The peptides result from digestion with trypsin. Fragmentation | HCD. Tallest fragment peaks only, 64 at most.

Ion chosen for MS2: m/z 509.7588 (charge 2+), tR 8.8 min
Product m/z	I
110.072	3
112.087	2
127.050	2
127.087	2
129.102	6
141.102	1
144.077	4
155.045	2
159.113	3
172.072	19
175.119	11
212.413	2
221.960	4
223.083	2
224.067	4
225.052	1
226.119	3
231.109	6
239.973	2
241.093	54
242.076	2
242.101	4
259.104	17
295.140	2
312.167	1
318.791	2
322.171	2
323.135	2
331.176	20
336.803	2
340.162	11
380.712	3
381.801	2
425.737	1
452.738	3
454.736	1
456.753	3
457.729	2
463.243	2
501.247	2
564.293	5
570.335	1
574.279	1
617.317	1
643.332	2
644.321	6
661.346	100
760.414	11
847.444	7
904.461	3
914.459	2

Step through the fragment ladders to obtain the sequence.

The precursor, m/z 509.7588 with charge state 2+, has neutral mass 1017.503 Da.

Series: y; read from: C-terminus; start: water plus a proton (19.018):
y1 175.119: +156.101 = R
y3 463.243: +288.124 = a gap (could be C(+57.02) + K, in either order)
y4 564.293: +101.050 = T
y5 661.346: +97.053 = P
y6 760.414: +99.068 = V
y7 847.444: +87.030 = S
y8 904.461: +57.017 = G
Step from the last y ion to MH+: 114.05 = N

Reading the b ions from the N-terminus, with a proton (1.007) as the start:
b2 172.072: +171.065 = a gap (could be G + N, in either order)
b3 259.104: +87.032 = S

Putting the steps together: NGSVPT{288.124}R. This is not a full sequence.

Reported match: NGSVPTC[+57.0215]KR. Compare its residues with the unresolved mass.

C[+57.0215]K accounts for the 288.124 gap (calc. 288.126).
Its calculated mass is 1017.503 Da, and the precursor gives 1017.503.

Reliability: 99%
Identified fragments: 112.087: immonium R-17, 144.077: a2, 155.045: b2-17, 172.072: b2, 175.119: y1, 231.109: a3, 241.093: b3-18, 242.076: b3-17, 259.104: b3, 322.171: y5-18^2, 331.176: y5^2, 340.162: b4-18, 380.712: y6^2, 452.738: y8^2, 463.243: y3, 501.247: prec-17^2, 564.293: y4, 643.332: y5-18, 644.321: y5-17, 661.346: y5, 760.414: y6, 847.444: y7, 904.461: y8